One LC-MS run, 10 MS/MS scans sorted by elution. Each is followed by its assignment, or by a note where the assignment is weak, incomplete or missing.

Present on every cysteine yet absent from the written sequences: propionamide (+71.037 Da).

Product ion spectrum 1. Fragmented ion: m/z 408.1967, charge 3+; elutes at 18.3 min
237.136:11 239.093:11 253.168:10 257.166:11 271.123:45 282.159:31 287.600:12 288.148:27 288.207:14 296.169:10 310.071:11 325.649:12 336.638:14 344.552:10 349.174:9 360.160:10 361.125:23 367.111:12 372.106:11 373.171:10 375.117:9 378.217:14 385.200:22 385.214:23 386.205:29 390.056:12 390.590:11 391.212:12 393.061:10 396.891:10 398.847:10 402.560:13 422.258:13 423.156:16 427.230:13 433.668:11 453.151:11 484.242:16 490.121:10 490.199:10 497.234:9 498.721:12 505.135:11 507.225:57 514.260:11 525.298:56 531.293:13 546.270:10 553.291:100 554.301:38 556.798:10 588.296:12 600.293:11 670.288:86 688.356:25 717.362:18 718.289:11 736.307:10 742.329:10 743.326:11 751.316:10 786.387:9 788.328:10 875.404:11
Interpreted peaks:
* 507.225 = y4
* 670.288 = y5
* 546.270 = y9^2
* 288.148 = b2
* 385.200 = b3
* 553.291 = b5
* 490.199 = y4-NH3
* 271.123 = b2-NH3
* 525.298 = a5
* 718.289 = internal PPAYCD
Proposed sequence: MRPPAYCDAK, probability 0.99
Theoretical neutral mass: 1221.5634 Da
Share of listed intensity explained: 37%
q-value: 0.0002
Protein: Annexin A6 (ANXA6, P08133)
Protein positions: 90-99
Measured neutral mass: 1221.568 Da

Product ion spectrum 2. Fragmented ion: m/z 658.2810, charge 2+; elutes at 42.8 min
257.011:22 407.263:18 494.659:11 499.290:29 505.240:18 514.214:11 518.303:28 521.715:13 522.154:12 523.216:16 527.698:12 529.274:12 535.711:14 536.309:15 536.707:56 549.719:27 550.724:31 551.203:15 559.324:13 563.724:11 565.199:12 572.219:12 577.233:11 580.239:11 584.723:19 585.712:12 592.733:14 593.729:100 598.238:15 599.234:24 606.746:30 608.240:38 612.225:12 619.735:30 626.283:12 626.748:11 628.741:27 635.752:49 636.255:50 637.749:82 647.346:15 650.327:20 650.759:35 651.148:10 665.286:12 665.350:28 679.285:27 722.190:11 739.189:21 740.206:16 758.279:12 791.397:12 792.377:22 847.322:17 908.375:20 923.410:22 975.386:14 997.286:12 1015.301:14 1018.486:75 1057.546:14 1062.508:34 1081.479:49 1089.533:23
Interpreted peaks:
* 505.240 = y4
* 679.285 = y5
* 792.377 = y6
* 923.410 = y7
* 1081.479 = y9
* 626.283 = precursor-CH4SO^2
Proposed sequence: SM(+15.99)GTMICGWDK, probability 0.85
Theoretical neutral mass: 1314.5407 Da
Share of listed intensity explained: 10%
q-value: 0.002
Protein: Proteasome subunit beta type-5 (PSMB5, P28074)
Protein positions: 155-165
Measured neutral mass: 1314.547 Da

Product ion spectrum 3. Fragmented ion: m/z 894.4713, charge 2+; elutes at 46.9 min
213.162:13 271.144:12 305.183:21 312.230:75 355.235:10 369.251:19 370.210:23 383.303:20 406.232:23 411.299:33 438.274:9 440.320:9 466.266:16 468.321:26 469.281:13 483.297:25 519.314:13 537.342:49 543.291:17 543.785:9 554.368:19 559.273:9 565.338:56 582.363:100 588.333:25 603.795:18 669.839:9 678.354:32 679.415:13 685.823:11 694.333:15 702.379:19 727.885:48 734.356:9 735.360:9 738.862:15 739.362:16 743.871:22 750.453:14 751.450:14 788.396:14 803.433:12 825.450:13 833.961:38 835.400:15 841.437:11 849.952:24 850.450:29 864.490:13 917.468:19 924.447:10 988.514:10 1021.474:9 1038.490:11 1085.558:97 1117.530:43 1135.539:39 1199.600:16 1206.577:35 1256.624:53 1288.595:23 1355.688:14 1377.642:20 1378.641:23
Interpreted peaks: none made
Proposed sequence: no peptide assigned
Measured neutral mass: 1786.928 Da

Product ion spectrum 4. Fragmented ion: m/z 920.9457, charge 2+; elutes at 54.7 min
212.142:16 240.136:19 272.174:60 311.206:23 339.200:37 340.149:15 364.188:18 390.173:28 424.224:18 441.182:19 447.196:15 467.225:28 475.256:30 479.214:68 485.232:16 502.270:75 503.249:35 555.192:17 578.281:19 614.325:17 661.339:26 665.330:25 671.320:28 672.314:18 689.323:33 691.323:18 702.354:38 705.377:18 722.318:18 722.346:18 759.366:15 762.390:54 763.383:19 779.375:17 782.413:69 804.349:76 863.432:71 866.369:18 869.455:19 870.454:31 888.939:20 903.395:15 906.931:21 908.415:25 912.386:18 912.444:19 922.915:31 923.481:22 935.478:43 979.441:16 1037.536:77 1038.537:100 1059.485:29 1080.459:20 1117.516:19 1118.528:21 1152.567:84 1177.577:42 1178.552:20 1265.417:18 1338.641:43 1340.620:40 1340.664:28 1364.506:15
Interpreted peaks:
* 272.174 = y2
* 614.325 = y6
* 782.413 = y8
* 869.455 = y9
* 1037.536 = y11
* 1152.567 = y12
* 1338.641 = y13
* 503.249 = b6
* 689.323 = b7
* 804.349 = b8
* 1059.485 = b11
* 485.232 = b6-H2O
* 671.320 = b7-H2O
* 912.444 = precursor-NH3^2
Proposed sequence: SGASSLWDPASPAPTSGPR, probability 0.90
Theoretical neutral mass: 1839.8751 Da
Share of listed intensity explained: 30%
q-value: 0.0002
Protein: PHD finger protein 1 (PHF1, O43189)
Protein positions: 10-28
Measured neutral mass: 1839.877 Da

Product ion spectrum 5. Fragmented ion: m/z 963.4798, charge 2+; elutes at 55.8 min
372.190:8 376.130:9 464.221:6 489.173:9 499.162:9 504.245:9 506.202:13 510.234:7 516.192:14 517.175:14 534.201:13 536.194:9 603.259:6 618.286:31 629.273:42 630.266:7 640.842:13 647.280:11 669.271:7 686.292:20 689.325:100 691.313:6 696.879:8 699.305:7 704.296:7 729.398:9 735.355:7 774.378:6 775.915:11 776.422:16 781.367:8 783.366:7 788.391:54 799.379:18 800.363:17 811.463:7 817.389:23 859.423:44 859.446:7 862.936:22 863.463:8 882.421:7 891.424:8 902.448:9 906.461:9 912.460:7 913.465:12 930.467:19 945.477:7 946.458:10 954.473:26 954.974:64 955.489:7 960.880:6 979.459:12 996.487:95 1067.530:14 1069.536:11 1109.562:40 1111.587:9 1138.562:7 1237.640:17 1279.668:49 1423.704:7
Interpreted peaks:
* 504.245 = y4
* 618.286 = y5
* 689.325 = y6
* 788.391 = y7
* 859.423 = y8
* 996.487 = y9
* 1109.562 = y10
* 1279.668 = y12
* 696.879 = y13^2
* 775.915 = y15^2
* 862.936 = y16^2
* 906.461 = y17^2
* 376.130 = b3
* 534.201 = b5
* 647.280 = b6
* 704.296 = b7
* 817.389 = b8
* 930.467 = b9
* 1067.530 = b10
* 1138.562 = b11
* 1237.640 = b12
* 372.190 = y3-H2O
* 979.459 = y9-NH3
* 516.192 = b5-H2O
* 517.175 = b5-NH3
* 629.273 = b6-H2O
* 630.266 = b6-NH3
* 686.292 = b7-H2O
* 799.379 = b8-H2O
* 800.363 = b8-NH3
* 912.460 = b9-H2O
* 506.202 = a5
* 954.473 = precursor-H2O^2
* 954.974 = precursor-NH3^2
* 776.422 = y15^2 13C
Proposed sequence: NSCGTIGLIHAVANNQDK, probability 0.99
Theoretical neutral mass: 1924.9425 Da
Share of listed intensity explained: 79%
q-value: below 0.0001
Protein: Ubiquitin carboxyl-terminal hydrolase isozyme L1 (UCHL1, P09936)
Protein positions: 88-105
Measured neutral mass: 1924.945 Da

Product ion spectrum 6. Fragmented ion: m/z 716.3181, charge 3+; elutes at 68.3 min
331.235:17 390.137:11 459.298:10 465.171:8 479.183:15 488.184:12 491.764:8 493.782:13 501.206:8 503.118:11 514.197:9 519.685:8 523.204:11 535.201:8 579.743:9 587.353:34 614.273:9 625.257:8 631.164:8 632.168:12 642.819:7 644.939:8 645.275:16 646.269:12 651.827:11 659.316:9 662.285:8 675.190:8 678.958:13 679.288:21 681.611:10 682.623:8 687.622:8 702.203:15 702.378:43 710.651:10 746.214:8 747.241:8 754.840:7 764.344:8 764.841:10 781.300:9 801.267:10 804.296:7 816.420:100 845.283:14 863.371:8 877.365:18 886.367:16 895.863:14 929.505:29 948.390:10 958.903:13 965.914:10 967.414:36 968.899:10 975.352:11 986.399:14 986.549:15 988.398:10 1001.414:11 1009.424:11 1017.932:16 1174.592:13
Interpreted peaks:
* 331.235 = y3
* 459.298 = y4
* 587.353 = y6
* 702.378 = y7
* 816.420 = y8
* 929.505 = y9
* 1174.592 = y11
* 651.827 = y12^2
* 644.939 = y17^3
* 675.190 = b5
* 746.214 = b6
* 845.283 = b7
* 642.819 = y12-H2O^2
* 645.275 = y17^3 13C
Proposed sequence: LTYDEAVQACLNDGAQIAK and an iron(III) ion in place of three protons (+52.911 Da), position not fixed by the fragments, probability 0.90
Protein: Hyaluronan and proteoglycan link protein 1 (HAPLN1, P10915)
Protein positions: 270-288
Measured neutral mass: 2145.932 Da

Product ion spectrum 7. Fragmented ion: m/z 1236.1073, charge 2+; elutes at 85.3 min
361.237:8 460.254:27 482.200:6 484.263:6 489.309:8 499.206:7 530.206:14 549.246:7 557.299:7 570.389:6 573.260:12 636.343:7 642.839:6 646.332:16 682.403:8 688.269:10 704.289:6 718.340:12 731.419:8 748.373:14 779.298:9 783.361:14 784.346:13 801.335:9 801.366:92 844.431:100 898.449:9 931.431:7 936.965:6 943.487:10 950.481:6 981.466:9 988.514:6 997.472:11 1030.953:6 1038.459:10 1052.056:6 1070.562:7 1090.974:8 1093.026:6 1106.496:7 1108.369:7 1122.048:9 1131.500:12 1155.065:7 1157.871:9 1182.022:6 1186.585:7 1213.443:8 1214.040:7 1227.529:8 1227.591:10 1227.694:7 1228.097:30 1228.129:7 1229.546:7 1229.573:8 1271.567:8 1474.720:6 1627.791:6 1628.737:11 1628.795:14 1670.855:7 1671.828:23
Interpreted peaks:
* 460.254 = y4
* 646.332 = y5
* 844.431 = y7
* 943.487 = y8
* 1474.720 = y13
* 1670.855 = y15
* 1122.048 = y21^2
* 1186.585 = y22^2
* 530.206 = b5
* 688.269 = b7
* 801.366 = b8
* 997.472 = b10
* 1627.791 = b16
* 783.361 = b8-H2O
* 784.346 = b8-NH3
* 1227.591 = precursor-NH3^2
Proposed sequence: VEN(+0.98)GEGTIPVESSDIVPTWDGIR, probability 0.85
Theoretical neutral mass: 2470.1864 Da
Share of listed intensity explained: 45%
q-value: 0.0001
Protein: Double-stranded RNA-specific adenosine deaminase (ADAR, P55265)
Protein positions: 1004-1026
Measured neutral mass: 2470.200 Da

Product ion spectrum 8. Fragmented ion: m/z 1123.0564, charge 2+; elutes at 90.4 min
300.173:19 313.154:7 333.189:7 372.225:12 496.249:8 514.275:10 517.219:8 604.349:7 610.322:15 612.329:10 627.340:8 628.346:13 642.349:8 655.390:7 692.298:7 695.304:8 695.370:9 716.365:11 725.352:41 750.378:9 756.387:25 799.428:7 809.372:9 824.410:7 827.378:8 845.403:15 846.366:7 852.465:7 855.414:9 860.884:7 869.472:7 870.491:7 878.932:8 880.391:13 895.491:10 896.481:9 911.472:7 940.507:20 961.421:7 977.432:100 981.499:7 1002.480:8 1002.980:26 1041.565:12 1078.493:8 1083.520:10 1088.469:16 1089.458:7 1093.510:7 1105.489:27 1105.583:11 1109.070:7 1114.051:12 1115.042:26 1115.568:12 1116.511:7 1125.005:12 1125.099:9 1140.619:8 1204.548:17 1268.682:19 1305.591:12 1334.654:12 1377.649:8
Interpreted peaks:
* 695.304 = y5
* 880.391 = y7
* 977.432 = y8
* 1105.489 = y9
* 1204.548 = y10
* 1305.591 = y11
* 627.340 = b6
* 756.387 = b7
* 869.472 = b8
* 940.507 = b9
* 1041.565 = b10
* 1140.619 = b11
* 1268.682 = b12
* 1088.469 = y9-NH3
* 496.249 = b5-H2O
* 610.322 = b6-NH3
* 1114.051 = precursor-H2O^2
Proposed sequence: LNATNIELATVQPGQNFHMF, probability 0.90
Theoretical neutral mass: 2244.0997 Da
Share of listed intensity explained: 40%
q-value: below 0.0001
Protein: Proteasome subunit alpha type-5 (PSMA5, P28066)
Protein positions: 210-229
Measured neutral mass: 2244.098 Da

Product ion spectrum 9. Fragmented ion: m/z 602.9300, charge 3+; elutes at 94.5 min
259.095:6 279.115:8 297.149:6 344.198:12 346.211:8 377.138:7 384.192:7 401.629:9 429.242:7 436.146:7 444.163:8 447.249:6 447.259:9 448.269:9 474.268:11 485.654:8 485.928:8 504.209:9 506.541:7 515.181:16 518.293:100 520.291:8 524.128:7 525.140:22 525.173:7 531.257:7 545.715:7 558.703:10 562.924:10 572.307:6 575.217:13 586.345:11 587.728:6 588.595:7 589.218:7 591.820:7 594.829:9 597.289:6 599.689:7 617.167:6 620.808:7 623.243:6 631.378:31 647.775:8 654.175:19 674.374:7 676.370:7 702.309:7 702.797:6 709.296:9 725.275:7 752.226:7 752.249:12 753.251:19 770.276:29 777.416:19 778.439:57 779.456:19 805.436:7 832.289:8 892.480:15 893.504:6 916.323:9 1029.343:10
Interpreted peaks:
* 346.211 = y4
* 447.259 = y5
* 518.293 = y6
* 631.378 = y7
* 778.439 = y8
* 892.480 = y9
* 524.128 = b4
* 752.249 = b6
* 1029.343 = b8
* 429.242 = y5-H2O
Proposed sequence: DINQEVYNFLATAGAK with an iron(III) ion in place of three protons (+52.911 Da); the site is not settled, probability 0.90
Protein: Aconitate hydratase, mitochondrial (ACO2, Q99798)
Protein positions: 145-160
Measured neutral mass: 1805.768 Da

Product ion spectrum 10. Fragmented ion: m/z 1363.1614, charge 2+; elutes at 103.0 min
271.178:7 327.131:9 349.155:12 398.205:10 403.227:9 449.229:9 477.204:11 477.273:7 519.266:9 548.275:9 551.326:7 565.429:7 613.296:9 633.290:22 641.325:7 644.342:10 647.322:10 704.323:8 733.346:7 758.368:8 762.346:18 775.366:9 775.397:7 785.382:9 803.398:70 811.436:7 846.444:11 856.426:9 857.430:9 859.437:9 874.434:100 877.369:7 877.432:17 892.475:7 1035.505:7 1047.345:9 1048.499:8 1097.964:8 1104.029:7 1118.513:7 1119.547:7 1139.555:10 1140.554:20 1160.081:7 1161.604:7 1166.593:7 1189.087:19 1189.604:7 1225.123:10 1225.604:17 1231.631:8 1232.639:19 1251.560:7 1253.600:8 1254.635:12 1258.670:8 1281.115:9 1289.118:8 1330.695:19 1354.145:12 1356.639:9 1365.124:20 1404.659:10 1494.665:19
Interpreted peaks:
* 349.155 = y4
* 519.266 = y6
* 647.322 = y7
* 762.346 = y8
* 1494.665 = y15
* 633.290 = b6
* 803.398 = b8
* 874.434 = b9
* 1231.631 = b12
* 1330.695 = b13
* 785.382 = b8-H2O
* 856.426 = b9-H2O
* 775.397 = a8
* 846.444 = a9
* 1354.145 = precursor-H2O^2
* 477.204 = internal SM(+15.99)EL
* 857.430 = b9-H2O 13C
Proposed sequence: VSM(+15.99)ELGGLAPFIVFDSANVDQAVAGAM, probability 0.90
Theoretical neutral mass: 2724.3139 Da
Share of listed intensity explained: 44%
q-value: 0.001
Protein: Succinate-semialdehyde dehydrogenase, mitochondrial (ALDH5A1, P51649)
Protein positions: 303-329
Measured neutral mass: 2724.308 Da

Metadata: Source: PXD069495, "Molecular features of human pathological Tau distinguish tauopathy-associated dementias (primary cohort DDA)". This sample is of Homo sapiens origin. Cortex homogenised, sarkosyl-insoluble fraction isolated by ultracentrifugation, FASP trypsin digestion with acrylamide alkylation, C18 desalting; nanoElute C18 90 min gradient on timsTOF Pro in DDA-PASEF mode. Conditions of this sample: material: cerebral cortex; clinical group: chronic traumatic encephalopathy; extract: sarkosyl-insoluble fraction. Enzyme: trypsin. The peptides were measured on timsTOF Pro.